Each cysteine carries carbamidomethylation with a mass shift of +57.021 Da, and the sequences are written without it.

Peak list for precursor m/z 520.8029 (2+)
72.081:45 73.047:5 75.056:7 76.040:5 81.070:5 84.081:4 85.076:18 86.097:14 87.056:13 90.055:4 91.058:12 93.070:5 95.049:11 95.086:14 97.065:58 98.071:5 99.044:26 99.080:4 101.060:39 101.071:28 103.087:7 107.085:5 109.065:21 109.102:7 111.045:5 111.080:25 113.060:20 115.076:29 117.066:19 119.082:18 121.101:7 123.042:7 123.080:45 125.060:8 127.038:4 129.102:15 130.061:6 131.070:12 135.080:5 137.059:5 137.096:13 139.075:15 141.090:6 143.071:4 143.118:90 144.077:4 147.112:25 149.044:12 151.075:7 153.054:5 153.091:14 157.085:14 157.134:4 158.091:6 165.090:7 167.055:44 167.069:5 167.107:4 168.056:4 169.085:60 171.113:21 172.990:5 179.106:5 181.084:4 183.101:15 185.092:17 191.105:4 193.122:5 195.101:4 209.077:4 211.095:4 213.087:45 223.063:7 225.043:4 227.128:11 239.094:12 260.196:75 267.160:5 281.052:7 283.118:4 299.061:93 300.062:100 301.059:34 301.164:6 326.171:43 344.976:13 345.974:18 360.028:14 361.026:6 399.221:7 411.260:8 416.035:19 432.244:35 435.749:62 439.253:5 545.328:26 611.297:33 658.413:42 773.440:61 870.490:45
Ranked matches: {"AVPDLIGDLK": 0.99}
Modifications: none; Formula: C47H81N11O15; Monoisotopic mass: 1039.5914 Da; Mass error: -0.1 ppm; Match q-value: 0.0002; From protein: VWFA domain-containing protein (CHLRE_09g401900v5, A0A2K3DCR6); Species: Chlamydomonas reinhardtii; Neutral mass: 1039.591 Da; Order not fixed by the main ion series: A1-V2, G7-D8
Ions assigned: V immonium 72.081; K-NH3 immonium 84.081; L/I immonium 86.097; y1-H2O 129.102; a2 143.118; y1 147.112; b2 171.113; y2 260.196; internal PDL 326.171; internal DLIG 399.221; y4 432.244; y8^2+ 435.749; internal PDLI 439.253; y5 545.328; internal PDLIGD 611.297; y6 658.413; y7 773.440; y8 870.490

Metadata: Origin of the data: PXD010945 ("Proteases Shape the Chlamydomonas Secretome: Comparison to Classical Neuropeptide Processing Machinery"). The biological material was derived from Chlamydomonas reinhardtii. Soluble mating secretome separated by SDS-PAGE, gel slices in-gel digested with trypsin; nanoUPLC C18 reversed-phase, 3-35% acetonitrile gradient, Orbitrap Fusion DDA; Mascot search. Experimental condition: material: soluble secretome of mating gametes; extract: SDS-PAGE gel slice, tryptic digest. enzyme=trypsin. Mass spectrometer: Orbitrap Fusion.